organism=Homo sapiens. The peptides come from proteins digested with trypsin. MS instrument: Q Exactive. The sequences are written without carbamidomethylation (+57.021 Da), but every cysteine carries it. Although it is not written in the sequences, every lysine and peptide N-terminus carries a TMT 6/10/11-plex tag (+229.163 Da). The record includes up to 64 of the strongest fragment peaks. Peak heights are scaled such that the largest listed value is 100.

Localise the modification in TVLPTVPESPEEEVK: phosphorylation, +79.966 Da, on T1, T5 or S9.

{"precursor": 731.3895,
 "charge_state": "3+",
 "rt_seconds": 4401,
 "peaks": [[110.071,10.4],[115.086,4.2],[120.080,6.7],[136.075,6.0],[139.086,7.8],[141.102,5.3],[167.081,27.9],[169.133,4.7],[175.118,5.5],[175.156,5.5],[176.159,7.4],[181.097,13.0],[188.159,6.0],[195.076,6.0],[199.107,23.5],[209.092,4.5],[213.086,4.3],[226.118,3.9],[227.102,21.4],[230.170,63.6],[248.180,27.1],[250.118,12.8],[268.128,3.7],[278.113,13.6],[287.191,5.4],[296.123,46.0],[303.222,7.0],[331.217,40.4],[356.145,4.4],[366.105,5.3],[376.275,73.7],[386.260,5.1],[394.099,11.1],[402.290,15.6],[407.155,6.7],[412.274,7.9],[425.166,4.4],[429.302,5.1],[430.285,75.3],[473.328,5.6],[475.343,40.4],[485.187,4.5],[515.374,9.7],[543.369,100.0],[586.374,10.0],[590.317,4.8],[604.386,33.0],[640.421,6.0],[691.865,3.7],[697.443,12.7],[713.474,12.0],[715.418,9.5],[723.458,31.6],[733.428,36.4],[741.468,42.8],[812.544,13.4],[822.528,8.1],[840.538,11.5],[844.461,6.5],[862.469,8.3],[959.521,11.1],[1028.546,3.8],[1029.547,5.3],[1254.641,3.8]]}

Answer: S9 (TVLPTVPES[+79.9663]PEEEVK). Evidence: b5 at 741.468 and b6 at 840.538. Fits S9. Does not fit T5. Localization to S9 is in line with b2 at 430.285, b3 at 543.369 and b5 at 741.468; localization to T1 is not.

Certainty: very high
Peak annotations: 181.097 -> internal PT-H2O, 199.107 -> internal PT, 209.092 -> internal PE-H2O, 227.102 -> internal PE, 230.170 -> whole tag, 303.222 -> a1, 331.217 -> b1, 356.145 -> internal PEE, 376.275 -> y1, 394.099 -> internal PES[+79.9663], 402.290 -> a2, 412.274 -> b2-H2O, 430.285 -> b2, 475.343 -> y2, 485.187 -> internal PEEE, 515.374 -> a3, 543.369 -> b3, 586.374 -> y3-H2O, 604.386 -> y3, 640.421 -> b4, 713.474 -> a5, 715.418 -> y4-H2O, 723.458 -> b5-H2O, 733.428 -> y4, 741.468 -> b5, 812.544 -> a6, 822.528 -> b6-H2O, 840.538 -> b6, 844.461 -> y5-H2O, 862.469 -> y5, 959.521 -> y6, 1028.546 -> y7-H3PO4, 1254.641 -> y9-H3PO4